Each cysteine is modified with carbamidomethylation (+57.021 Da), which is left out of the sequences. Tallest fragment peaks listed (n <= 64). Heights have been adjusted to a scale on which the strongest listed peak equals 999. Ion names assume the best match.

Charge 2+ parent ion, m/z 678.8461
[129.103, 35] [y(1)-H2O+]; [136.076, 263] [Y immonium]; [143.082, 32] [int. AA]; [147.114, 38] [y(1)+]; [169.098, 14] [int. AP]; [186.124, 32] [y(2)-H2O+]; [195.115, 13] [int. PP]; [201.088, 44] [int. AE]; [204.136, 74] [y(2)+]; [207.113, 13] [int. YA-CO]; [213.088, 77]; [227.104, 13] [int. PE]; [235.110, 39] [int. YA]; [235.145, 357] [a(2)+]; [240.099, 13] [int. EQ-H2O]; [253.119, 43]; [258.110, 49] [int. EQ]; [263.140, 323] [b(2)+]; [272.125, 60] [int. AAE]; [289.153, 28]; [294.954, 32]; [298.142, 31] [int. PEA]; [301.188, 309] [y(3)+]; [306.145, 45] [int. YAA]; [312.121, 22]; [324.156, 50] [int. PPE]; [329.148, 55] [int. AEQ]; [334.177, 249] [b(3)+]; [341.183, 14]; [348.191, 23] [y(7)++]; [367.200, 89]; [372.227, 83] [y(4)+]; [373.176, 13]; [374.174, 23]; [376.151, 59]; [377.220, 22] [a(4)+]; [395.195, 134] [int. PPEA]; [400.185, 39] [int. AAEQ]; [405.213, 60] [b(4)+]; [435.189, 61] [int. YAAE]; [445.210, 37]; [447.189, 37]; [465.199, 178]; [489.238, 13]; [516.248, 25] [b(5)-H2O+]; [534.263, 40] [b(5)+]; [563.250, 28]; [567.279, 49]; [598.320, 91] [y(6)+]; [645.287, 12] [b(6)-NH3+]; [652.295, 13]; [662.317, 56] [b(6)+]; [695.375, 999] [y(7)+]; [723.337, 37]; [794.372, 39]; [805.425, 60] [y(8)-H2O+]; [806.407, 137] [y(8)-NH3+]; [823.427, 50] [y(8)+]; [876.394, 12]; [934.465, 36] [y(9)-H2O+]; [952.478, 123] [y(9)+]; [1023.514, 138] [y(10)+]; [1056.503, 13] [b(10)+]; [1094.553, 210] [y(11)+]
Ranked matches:
- VYAAEQPPEAPGK	0.99
Modified residues: none
Monoisotopic mass: 1355.6721 Da
Cleavages seen: 10 of 12
Precursor neutral mass: 1355.678 Da
Residues whose order the peaks leave open: V1-Y2, P8-E9

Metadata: The sample was sourced from Homo sapiens. The method of fragmentation was HCD.